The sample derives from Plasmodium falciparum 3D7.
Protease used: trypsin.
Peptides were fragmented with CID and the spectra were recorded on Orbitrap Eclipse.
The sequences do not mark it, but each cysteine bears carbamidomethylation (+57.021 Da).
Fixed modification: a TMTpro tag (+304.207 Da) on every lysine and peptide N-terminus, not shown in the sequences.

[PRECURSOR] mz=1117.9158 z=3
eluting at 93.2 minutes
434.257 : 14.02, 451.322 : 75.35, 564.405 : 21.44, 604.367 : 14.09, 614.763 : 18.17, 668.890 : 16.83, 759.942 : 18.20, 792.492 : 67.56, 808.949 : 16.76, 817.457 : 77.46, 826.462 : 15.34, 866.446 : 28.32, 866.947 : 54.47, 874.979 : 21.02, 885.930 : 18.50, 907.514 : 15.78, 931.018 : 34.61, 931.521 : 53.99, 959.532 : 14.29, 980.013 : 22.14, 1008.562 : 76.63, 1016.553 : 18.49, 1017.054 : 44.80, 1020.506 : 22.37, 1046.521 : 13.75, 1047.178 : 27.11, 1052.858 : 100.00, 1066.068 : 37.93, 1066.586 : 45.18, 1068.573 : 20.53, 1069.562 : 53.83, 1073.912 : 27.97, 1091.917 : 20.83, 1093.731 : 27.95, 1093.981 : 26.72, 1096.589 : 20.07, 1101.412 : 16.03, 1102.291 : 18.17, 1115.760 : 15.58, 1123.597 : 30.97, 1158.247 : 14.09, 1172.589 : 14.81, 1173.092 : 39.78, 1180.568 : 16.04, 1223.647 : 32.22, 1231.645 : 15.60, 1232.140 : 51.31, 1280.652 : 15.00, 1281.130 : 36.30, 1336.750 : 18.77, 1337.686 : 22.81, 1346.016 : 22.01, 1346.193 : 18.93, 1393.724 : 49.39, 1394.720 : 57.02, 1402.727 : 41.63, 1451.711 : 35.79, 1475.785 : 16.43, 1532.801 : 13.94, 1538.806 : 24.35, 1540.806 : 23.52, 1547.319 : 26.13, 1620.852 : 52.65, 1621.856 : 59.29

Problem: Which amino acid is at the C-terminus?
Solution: Lysine [K].

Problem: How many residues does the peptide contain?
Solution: Residue count: 21.

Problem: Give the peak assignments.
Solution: 434.257: b1, 451.322: y1, 564.405: y2, 604.367: b5++, 668.890: b6++, 759.942: b8-H3PO4++, 792.492: y4, 817.457: b9-H3PO4++, 866.446: b9++, 866.947: b9++ iso1, 907.514: y5, 931.018: b11-H3PO4++, 931.521: b11-H3PO4++ iso1, 959.532: b12-H3PO4++, 980.013: b11++, 1008.562: y6, 1016.553: b13-H3PO4++, 1123.597: y7, 1172.589: b15++, 1173.092: b15++ iso1, 1231.645: b17-H3PO4++, 1280.652: y17-NH3++, 1393.724: y10, 1394.720: y10 iso1, 1402.727: y19++, 1620.852: y12, 1621.856: y12 iso1

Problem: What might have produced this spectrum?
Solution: ENNLKES(ph)IDNLGNVDTDNNIK
Certainty: very strong, 99%

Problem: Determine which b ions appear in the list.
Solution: b1, b5, b6, b9, b11 and b15.

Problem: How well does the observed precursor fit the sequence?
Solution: Since the calculated m/z is 1117.9132, the error works out to +2.4 ppm.